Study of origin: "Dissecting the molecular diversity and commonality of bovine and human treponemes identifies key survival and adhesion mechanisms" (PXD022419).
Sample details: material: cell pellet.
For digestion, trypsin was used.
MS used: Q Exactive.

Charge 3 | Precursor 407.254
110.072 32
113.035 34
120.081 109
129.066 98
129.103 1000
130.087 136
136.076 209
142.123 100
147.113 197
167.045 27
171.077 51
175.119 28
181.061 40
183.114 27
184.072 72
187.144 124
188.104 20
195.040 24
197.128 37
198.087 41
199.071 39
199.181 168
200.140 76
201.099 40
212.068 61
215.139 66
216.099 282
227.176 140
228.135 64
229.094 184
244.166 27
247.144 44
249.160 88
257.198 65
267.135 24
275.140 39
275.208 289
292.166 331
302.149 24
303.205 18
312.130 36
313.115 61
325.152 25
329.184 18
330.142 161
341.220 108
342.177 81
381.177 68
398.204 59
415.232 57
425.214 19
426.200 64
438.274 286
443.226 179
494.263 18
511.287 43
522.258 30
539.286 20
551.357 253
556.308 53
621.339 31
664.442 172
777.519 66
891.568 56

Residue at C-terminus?
Lysine, symbol K.

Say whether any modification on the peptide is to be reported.
None to report.

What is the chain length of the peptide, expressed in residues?
A total of 10 residues.

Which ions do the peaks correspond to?
129.103 y1-H2O, 130.087 y1-NH3, 136.076 imm. Y, 147.113 y1, 187.144 a2, 197.128 b2-H2O, 215.139 b2, 257.198 y2-H2O, 275.208 y2, 312.130 internal TNN-H2O, 329.184 b3, 330.142 internal TNN, 341.220 internal NLL, 342.177 internal NNL, 415.232 a4, 425.214 b4-H2O, 426.200 b4-NH3, 438.274 y3, 443.226 b4, 539.286 b5-NH3, 551.357 y4, 556.308 b5, 664.442 y5, 777.519 y6, 891.568 y7

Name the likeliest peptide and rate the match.
* ITNNLLIYKK: 0.99

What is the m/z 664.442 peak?
m/z 664.442 is assigned as y5, that is, the last 5 residues (LIYKK), charge 1+.

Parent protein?
Lipoprotein (FUT82_01820, A0AAF1DBI8, Treponema phagedenis), residues 52 to 61 (shared; other genes: 1).